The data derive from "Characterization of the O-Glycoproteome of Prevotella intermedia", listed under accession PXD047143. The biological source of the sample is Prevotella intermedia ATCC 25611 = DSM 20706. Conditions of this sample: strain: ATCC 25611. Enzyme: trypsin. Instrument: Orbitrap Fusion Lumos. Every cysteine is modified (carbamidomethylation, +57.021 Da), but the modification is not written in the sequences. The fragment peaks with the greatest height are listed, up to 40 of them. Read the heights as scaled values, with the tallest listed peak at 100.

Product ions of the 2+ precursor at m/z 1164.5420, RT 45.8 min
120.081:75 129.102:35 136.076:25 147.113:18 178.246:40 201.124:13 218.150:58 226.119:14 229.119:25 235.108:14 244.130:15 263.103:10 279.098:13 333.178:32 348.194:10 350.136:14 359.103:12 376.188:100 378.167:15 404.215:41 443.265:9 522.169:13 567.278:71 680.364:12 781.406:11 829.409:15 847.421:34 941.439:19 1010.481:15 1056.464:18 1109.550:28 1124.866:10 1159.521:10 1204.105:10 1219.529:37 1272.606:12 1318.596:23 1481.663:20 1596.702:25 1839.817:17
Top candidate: LDFLDKDYVYDCTIYADAK, 0.99
Mods: only the fixed ones | Molecular formula: C106H154N22O35S | Calculated mass: 2327.0668 Da | Precursor error: +1.2 ppm | Matched intensity: 88% | Backbone bonds with an ion: 16 of 18 | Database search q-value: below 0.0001 | Order not shown by the fragments: L1-D2, D5-K6
Peak annotations: 147.113 -> y1; 218.150 -> y2; 333.178 -> y3; 404.215 -> y4; 567.278 -> y5; 680.364 -> y6; 781.406 -> y7; 941.439 -> y8; 1056.464 -> y9; 1219.529 -> y10; 1318.596 -> y11; 1481.663 -> y12; 1596.702 -> y13; 1839.817 -> y15; 229.119 -> b2; 376.188 -> b3; 847.421 -> b7; 1010.481 -> b8; 1109.550 -> b9; 1272.606 -> b10; 129.102 -> y1-H2O; 829.409 -> b7-H2O; 201.124 -> a2; 348.194 -> a3; 235.108 -> internal-YA; 244.130 -> internal-DK; 263.103 -> internal-DF; 279.098 -> internal-DY; 350.136 -> internal-YAD; 378.167 -> internal-DYV; 120.081 -> imm(F); 136.076 -> imm(Y)